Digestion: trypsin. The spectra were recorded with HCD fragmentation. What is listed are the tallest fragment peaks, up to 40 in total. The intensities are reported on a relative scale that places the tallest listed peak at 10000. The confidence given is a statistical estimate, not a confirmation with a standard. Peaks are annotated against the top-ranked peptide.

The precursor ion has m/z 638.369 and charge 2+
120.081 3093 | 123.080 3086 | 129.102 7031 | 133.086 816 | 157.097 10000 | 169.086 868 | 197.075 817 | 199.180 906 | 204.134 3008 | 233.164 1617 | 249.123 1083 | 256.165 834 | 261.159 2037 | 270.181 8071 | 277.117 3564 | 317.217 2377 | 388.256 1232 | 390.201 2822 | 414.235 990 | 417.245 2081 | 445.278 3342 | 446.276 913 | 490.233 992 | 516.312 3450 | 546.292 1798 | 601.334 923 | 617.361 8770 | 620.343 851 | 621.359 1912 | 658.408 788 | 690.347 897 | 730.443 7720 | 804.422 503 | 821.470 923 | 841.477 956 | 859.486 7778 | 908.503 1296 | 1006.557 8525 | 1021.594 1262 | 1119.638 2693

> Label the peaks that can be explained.
204.134 → y2
317.217 → y3
388.256 → y4
445.278 → y5
516.312 → y6
617.361 → y7
730.443 → y8
859.486 → y9
1006.557 → y10
1119.638 → y11
157.097 → b1
270.181 → b2
417.245 → b3
546.292 → b4
841.477 → y9-H2O
129.102 → a1
233.164 → LF-CO internal
249.123 → FE-CO internal
261.159 → LF internal
277.117 → FE internal
390.201 → LFE internal
120.081 → F immonium

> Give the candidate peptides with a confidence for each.
(+43.01)-ILFEITAGALGK (0.99)

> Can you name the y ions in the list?
y2, y3, y4, y5, y6, y7, y8, y9, y10 and y11.

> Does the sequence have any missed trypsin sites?
It has none.

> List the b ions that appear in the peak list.
b1, b2, b3 and b4.

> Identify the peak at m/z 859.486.
The ion at m/z 859.486 is y9, corresponding to the last 9 residues (EITAGALGK), charge 1+.